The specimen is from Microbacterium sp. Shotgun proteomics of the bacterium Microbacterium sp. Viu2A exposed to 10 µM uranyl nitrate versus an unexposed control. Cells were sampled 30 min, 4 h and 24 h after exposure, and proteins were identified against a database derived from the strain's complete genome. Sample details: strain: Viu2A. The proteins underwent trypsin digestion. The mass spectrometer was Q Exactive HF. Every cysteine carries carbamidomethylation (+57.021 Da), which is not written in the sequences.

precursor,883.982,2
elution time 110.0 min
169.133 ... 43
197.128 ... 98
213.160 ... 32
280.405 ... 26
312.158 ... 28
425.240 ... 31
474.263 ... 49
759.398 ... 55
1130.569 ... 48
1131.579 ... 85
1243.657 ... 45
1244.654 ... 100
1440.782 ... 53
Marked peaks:
- 474.26: y4
- 759.40: y7
- 1130.57: y10
- 1243.66: y11
- 213.16: b2
- 425.24: b4
- 312.16: DPV internal
Shortlist:
#1 VLDPVIEELGLDTTPR (prob. 90%)
Modifications: none | Elemental formula: C78H131N19O27 | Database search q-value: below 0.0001